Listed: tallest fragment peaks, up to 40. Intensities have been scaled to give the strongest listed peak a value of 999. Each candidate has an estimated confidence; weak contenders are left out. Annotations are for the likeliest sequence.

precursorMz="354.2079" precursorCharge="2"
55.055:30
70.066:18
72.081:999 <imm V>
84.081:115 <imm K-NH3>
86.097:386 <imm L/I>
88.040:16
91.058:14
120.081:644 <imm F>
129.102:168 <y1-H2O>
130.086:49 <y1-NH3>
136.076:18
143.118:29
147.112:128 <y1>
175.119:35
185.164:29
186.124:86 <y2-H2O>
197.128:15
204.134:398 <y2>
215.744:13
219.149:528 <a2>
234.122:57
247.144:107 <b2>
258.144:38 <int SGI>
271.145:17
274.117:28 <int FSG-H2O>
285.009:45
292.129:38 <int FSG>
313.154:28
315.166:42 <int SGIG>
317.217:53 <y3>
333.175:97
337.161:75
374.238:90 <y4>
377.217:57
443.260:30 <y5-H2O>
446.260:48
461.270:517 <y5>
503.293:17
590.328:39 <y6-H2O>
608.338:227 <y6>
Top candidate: VFSGIGK - 99%
Calculated mass: 706.4014 Da | Mass error: -0.2 ppm | Matched intensity: 88% | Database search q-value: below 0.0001 | Protein's organism: Nasonia vitripennis | Order taken from the database: none

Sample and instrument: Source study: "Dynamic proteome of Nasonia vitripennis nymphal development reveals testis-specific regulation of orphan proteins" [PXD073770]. The biological material was derived from Nasonia vitripennis. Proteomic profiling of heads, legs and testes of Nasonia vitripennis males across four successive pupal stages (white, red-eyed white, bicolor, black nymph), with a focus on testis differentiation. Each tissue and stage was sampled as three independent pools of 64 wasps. Proteolytic enzyme: trypsin. Acquired on Q Exactive HF.